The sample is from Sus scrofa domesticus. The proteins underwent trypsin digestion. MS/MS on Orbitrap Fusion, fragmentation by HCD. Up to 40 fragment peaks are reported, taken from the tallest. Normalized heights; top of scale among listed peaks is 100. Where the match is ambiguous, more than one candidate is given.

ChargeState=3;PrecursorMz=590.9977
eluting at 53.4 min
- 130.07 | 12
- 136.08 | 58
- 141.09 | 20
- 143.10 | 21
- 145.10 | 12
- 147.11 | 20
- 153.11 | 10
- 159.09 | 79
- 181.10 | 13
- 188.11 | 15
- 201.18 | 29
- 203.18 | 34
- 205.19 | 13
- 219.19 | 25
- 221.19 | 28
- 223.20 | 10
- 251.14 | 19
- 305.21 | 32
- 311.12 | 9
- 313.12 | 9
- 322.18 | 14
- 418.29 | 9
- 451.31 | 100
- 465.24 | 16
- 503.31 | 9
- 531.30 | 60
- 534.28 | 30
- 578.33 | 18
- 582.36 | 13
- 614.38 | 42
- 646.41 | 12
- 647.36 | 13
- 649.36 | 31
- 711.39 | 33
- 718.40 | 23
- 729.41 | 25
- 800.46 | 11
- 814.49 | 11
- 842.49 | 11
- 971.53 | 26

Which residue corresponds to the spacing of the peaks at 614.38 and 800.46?
Taking the difference yields 186.08, in agreement with tryptophan (W), residue mass 186.08.

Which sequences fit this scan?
{"(+304.21)-PEPTIEWYK(+304.21)": "99%"}

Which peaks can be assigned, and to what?
136.08 [immonium Y], 159.09 [immonium W], 451.31 [y1+], 503.31 [a2+], 531.30 [b2+], 614.38 [y2+], 711.39 [b4-H2O+], 729.41 [b4+], 800.46 [y3+], 814.49 [a5+], 842.49 [b5+], 971.53 [b6+]

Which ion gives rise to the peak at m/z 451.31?
The signal at m/z 451.31 corresponds to y1+, namely the last residue (K), charge 1+.

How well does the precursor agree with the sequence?
The error is -5.7 ppm relative to the theoretical m/z of 591.0011.